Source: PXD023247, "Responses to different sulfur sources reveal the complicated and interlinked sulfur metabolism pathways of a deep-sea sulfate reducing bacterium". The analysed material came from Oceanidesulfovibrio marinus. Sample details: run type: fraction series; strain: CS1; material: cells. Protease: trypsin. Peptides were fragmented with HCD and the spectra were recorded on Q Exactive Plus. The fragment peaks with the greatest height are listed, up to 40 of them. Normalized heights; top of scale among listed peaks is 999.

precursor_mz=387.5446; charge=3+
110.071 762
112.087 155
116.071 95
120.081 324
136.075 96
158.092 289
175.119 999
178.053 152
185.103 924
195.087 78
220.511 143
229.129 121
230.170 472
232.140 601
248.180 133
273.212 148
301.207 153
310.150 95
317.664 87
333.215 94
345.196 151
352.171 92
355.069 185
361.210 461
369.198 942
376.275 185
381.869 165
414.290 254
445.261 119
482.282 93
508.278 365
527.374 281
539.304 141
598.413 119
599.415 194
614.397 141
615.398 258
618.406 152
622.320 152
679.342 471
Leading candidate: (+229.16)-MFNGLHGR [firm]
Modifications: a TMT 6/10/11-plex tag on the N-terminus
Mass error: -0.3 ppm
Cleavages seen: 7 of 7
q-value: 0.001
Stretches of unproven order: none
Fragment matches:
110.071 immonium H
112.087 immonium R-NH3
120.081 immonium F
158.092 y(1)-NH3
175.119 y(1)
185.103 y(3)²⁺
195.087 HG internal
230.170 tag ion
232.140 y(2)
333.215 a(1)
352.171 y(3)-NH3
361.210 b(1)
369.198 y(3)
381.869 p-NH3³⁺
482.282 y(4)
508.278 b(2)
539.304 y(5)
622.320 b(3)
679.342 b(4)